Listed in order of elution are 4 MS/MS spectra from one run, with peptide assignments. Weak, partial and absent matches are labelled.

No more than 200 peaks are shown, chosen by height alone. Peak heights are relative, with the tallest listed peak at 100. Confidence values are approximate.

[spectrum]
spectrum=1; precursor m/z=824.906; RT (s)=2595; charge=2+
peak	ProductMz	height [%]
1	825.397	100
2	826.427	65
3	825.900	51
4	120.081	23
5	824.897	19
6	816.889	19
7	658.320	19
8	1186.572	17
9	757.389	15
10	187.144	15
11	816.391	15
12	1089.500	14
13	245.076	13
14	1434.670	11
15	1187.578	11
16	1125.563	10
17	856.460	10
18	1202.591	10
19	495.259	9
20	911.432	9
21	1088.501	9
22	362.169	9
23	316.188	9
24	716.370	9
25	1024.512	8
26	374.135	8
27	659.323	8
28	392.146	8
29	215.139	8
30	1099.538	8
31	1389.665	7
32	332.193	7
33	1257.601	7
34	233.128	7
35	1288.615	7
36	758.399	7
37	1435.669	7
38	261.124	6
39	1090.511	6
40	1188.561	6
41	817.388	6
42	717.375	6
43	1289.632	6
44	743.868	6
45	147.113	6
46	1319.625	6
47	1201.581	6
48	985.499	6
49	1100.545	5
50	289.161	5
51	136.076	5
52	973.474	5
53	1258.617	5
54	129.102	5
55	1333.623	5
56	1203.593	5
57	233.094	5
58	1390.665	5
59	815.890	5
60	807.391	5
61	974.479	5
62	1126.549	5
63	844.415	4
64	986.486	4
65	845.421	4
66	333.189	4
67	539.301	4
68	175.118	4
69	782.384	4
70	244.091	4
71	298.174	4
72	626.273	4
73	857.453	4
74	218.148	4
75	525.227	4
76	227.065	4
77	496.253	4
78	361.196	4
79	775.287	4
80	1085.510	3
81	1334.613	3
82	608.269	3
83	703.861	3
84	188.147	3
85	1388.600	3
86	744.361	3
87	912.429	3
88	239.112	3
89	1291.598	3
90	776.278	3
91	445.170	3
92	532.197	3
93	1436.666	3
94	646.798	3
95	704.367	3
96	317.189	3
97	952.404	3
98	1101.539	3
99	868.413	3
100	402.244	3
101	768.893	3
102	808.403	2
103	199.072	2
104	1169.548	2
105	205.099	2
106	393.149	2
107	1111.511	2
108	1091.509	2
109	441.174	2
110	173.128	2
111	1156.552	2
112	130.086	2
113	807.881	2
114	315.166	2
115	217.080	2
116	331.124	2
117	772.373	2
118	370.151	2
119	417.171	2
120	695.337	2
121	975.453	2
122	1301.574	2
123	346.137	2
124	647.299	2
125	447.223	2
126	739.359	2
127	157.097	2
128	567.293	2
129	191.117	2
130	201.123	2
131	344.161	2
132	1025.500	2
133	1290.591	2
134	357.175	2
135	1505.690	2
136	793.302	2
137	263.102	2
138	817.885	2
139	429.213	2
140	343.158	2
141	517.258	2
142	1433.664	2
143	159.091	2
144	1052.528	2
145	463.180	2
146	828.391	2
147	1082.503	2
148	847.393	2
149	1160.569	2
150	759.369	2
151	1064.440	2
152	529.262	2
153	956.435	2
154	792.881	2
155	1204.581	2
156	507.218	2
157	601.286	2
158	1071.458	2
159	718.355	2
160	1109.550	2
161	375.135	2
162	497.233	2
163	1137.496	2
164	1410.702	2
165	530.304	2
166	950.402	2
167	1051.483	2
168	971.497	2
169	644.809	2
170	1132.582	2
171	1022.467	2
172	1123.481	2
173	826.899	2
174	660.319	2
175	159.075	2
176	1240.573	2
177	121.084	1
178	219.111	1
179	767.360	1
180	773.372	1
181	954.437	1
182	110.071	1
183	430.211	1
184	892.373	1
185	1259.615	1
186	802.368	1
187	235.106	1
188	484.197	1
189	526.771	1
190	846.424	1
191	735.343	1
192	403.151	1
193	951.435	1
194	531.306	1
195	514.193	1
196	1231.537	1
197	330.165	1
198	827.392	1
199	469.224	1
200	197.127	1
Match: no peptide assigned
Several fragments fit a peptide of similar m/z: TITMLDEQGEQLNR/2 at m/z 824.41, with y1 175.118, b2 215.139, y2 289.161, b3 316.188, y3 402.244, y4 530.304, y6 716.370, y8 973.474, y9 1088.501, y10 1201.581, y12 1433.664

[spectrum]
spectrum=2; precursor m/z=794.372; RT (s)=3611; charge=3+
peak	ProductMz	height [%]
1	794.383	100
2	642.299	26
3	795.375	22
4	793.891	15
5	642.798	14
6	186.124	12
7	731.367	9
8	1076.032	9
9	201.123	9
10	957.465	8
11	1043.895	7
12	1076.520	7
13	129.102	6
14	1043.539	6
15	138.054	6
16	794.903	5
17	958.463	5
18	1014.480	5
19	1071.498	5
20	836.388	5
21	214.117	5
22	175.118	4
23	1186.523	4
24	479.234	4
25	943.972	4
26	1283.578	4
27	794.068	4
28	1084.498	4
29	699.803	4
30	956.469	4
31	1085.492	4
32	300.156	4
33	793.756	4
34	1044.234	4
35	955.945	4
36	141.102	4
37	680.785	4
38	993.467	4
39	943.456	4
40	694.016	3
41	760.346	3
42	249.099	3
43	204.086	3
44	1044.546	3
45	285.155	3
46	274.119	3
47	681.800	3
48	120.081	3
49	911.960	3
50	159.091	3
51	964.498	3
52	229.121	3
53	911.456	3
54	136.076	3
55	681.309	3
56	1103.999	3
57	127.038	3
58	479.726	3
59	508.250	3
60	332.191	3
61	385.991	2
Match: none found

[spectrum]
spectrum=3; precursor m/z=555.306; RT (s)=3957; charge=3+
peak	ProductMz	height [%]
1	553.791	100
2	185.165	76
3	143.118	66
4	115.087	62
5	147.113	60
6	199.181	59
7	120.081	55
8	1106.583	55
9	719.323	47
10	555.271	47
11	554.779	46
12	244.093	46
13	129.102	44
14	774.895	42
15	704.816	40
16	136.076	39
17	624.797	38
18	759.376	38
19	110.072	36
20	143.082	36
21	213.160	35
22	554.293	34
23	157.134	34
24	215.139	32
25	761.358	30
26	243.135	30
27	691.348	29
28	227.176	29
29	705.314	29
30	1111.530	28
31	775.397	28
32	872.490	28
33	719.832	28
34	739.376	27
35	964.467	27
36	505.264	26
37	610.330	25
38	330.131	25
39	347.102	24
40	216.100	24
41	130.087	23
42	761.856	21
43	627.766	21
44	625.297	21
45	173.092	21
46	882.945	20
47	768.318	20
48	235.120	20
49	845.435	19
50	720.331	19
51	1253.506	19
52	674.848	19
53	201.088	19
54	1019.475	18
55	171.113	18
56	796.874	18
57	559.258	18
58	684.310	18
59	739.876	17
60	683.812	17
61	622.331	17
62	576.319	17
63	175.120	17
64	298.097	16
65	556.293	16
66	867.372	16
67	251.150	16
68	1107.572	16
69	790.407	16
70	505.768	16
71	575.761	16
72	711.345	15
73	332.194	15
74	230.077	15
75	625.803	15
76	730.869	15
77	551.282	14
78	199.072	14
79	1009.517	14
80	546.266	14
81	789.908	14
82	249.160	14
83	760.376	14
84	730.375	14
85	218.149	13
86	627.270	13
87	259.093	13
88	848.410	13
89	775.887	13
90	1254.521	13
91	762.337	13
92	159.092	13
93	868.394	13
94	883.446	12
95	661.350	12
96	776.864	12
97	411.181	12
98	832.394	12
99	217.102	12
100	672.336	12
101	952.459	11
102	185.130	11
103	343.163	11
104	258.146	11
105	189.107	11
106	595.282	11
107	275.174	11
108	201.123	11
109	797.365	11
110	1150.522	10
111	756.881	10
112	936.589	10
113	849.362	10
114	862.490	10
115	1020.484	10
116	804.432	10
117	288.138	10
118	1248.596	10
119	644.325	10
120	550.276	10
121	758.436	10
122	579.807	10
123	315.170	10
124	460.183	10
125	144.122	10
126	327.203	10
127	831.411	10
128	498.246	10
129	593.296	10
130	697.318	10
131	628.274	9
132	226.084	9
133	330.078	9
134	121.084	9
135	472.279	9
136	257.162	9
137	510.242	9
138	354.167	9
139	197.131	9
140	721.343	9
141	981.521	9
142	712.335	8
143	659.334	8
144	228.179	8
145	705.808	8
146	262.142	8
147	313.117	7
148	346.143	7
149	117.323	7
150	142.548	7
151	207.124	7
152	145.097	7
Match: unassigned

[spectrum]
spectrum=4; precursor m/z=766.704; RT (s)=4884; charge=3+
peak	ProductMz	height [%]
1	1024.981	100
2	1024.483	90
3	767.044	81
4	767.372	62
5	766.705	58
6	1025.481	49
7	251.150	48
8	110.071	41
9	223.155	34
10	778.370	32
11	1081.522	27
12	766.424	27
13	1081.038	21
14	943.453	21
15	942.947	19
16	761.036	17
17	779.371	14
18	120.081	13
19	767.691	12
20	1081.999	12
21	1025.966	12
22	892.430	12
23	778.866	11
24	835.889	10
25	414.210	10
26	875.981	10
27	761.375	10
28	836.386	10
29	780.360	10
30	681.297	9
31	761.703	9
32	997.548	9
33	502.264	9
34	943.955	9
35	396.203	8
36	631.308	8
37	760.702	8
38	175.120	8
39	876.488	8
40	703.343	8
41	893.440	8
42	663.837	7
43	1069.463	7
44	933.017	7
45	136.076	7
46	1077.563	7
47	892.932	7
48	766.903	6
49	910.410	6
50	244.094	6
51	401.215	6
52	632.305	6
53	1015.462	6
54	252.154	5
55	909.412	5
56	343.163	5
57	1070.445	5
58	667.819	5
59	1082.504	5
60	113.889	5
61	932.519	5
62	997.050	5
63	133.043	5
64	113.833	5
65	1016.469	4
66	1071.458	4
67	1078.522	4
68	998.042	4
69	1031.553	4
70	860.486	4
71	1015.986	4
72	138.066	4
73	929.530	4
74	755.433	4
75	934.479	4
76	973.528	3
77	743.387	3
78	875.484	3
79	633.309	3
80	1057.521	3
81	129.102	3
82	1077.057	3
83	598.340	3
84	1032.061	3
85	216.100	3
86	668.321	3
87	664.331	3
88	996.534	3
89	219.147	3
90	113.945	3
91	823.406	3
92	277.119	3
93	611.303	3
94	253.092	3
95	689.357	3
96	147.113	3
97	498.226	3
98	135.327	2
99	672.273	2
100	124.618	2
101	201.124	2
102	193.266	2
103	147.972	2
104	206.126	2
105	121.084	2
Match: unidentified
Several fragments fit a peptide of similar m/z: NEVAILQNLHHPGIVNLEC[Carbamidomethyl]MFETPER/4 at m/z 765.88, with y1 175.120, b2 244.094, b3 343.163, y3 401.215, y4 502.264, y5 631.308, y6 778.370, y7 909.412

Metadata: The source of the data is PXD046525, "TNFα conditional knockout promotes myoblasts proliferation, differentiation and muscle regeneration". Derived from Mus musculus. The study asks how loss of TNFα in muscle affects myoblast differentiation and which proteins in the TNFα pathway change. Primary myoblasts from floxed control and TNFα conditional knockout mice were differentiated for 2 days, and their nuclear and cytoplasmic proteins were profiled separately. Conditions of this sample: material: primary myoblasts; genotype: floxed control (Tnf flox); time: 2 days differentiation; extract: cytoplasmic protein fraction. Peptides were generated by digestion with trypsin. Fragmentation: HCD; instrument: Orbitrap Exploris 480.